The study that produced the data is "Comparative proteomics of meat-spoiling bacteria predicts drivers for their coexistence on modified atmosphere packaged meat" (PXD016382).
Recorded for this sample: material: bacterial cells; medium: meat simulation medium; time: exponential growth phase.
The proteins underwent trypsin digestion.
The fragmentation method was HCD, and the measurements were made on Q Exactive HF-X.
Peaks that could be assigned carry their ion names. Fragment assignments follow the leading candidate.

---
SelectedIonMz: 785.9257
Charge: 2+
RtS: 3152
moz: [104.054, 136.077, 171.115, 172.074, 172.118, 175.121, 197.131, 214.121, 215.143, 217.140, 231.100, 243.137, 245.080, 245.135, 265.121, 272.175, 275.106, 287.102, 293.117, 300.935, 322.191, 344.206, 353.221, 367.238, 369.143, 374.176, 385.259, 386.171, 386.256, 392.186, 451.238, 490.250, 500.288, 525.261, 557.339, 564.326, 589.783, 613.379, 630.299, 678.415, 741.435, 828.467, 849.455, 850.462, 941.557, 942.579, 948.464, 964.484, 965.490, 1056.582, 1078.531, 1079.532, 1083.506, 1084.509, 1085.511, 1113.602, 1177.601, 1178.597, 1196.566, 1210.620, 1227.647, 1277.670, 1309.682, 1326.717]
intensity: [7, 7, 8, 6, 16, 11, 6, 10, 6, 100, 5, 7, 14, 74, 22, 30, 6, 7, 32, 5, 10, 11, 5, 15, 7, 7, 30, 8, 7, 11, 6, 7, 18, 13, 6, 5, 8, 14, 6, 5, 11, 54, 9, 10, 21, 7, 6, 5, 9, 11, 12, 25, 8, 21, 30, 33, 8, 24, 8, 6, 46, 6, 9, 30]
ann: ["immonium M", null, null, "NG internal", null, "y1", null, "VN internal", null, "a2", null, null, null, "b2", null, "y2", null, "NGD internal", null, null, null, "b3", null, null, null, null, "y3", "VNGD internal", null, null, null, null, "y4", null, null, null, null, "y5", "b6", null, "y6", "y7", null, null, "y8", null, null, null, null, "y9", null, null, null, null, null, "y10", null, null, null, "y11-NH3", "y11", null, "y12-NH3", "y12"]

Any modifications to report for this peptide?
No, there is none to report.

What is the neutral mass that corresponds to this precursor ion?
Neutral mass: 1569.837 Da; formula: (m/z − 1.00728) × 2.

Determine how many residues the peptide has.
Residue count: 14.

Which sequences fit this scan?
{"MIVNGDISQIDLPR": "99%"}
Likely interfering peptide: EYVVNDGDIIEFR [z=2] - b2 at 293.117 | y2 at 322.191 | b3 at 392.186 | y3 at 451.238 | y7 at 849.455 | y8 at 964.484 | y9 at 1078.531 | y10 at 1177.601